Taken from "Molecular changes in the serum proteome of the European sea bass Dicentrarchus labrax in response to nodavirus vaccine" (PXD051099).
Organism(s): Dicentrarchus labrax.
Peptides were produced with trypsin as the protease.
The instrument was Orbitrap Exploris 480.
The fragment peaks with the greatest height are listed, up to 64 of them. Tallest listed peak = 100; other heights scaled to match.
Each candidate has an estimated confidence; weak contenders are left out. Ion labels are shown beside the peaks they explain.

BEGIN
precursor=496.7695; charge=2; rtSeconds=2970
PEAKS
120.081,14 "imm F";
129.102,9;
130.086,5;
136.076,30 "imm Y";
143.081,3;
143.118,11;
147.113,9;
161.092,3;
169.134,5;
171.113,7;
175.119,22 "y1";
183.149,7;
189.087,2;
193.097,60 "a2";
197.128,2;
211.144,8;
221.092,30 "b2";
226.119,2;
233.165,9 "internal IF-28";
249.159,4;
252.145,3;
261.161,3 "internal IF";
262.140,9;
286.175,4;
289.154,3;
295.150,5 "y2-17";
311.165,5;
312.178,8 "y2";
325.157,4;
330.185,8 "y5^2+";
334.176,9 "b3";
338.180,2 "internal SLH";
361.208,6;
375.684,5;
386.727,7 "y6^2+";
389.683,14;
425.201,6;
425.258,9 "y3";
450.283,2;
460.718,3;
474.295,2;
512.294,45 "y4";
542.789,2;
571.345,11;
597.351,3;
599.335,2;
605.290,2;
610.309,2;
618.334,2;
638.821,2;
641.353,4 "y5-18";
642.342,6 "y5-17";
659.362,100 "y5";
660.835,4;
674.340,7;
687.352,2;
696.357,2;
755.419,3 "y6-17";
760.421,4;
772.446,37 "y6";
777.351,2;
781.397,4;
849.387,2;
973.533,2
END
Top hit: GYIFSLHR (99%)
PTMs: none | Molecular formula: C47H69N13O11 | Error: +0.5 ppm | Cleavages seen: 6 of 7 | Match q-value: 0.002 | Protein match: Cystatin fetuin-B-type domain-containing protein (A0A8P4G3X5) | Species: Dicentrarchus labrax | Precursor neutral mass: 991.524 Da | Cleavage: one end was not made by the enzyme | Order taken from the database: G1-Y2